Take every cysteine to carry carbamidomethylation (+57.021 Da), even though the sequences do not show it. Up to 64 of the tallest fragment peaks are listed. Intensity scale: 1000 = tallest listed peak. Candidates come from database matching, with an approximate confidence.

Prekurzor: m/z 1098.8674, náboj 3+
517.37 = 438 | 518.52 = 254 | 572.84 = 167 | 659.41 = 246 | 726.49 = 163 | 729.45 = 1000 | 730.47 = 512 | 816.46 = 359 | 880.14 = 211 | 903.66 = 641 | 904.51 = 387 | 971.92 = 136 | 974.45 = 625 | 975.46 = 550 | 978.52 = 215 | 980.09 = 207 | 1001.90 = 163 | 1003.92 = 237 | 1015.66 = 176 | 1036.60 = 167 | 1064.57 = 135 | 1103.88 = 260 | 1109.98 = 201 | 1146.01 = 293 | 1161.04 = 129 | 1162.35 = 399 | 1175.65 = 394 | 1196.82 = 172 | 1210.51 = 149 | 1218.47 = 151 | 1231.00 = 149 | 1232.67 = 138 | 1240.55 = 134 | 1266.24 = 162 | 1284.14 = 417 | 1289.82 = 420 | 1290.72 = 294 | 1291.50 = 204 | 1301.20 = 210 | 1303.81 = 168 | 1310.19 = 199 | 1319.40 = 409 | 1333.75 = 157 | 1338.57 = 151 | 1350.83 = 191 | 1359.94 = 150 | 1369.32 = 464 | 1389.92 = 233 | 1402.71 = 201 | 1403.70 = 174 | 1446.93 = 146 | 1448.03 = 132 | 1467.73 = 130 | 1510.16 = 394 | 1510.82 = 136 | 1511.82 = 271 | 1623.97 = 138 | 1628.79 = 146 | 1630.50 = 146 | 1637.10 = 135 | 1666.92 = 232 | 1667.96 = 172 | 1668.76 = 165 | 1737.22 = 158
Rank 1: YLSPVVGGSQAQHLDNPELDAEASSPDLQTR [high]
Monoisotopic mass: 3293.5800 Da | Explained intensity: 43% | Bond coverage: 10 of 30 | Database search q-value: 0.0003
Fragment ions:
517.37 = 438 y4 | 518.52 = 254 none | 572.84 = 167 none | 659.41 = 246 b6 | 726.49 = 163 none | 729.45 = 1000 y6 | 730.47 = 512 y6 isotope | 816.46 = 359 y7 | 880.14 = 211 none | 903.66 = 641 y8 | 904.51 = 387 y8 isotope | 971.92 = 136 none | 974.45 = 625 y9 | 975.46 = 550 none | 978.52 = 215 none | 980.09 = 207 none | 1001.90 = 163 none | 1003.92 = 237 b19++ | 1015.66 = 176 none | 1036.60 = 167 none | 1064.57 = 135 none | 1103.88 = 260 none | 1109.98 = 201 none | 1146.01 = 293 none | 1161.04 = 129 b22++ | 1162.35 = 399 none | 1175.65 = 394 none | 1196.82 = 172 b23++ | 1210.51 = 149 none | 1218.47 = 151 y22++ | 1231.00 = 149 none | 1232.67 = 138 none | 1240.55 = 134 b24++ | 1266.24 = 162 none | 1284.14 = 417 none | 1289.82 = 420 y12 or y24++ | 1290.72 = 294 none | 1291.50 = 204 none | 1301.20 = 210 none | 1303.81 = 168 none | 1310.19 = 199 none | 1319.40 = 409 none | 1333.75 = 157 none | 1338.57 = 151 none | 1350.83 = 191 none | 1359.94 = 150 none | 1369.32 = 464 none | 1389.92 = 233 b27++ | 1402.71 = 201 y13 | 1403.70 = 174 y13 isotope | 1446.93 = 146 none | 1448.03 = 132 none | 1467.73 = 130 none | 1510.16 = 394 b29++ or y29++ | 1510.82 = 136 none | 1511.82 = 271 none | 1623.97 = 138 none | 1628.79 = 146 y15 | 1630.50 = 146 none | 1637.10 = 135 none | 1666.92 = 232 b16 | 1667.96 = 172 b16 isotope | 1668.76 = 165 none | 1737.22 = 158 none

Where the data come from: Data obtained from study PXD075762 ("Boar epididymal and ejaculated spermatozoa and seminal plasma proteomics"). The sample was taken from Sus scrofa domesticus. SDS protein extraction, SDS-PAGE (4-20%) cut into 20 bands, in-gel digestion, C18 zip-tip cleanup; nanoLC (PepMap C18 50 cm, 90 min gradient) on LTQ Orbitrap Velos, positive DDA top-20 CID. Experimental condition: strain: Pietrain; material: epididymal spermatozoa; health: mature fertile; fraction: gel band 17; extract: SDS extraction, SDS-PAGE in-gel tryptic digest. The proteins had been digested by trypsin. Mass spectrometer: LTQ Orbitrap Velos. Fragmentation method: CID. MS2 resolution: low (0.5 m/z tolerance).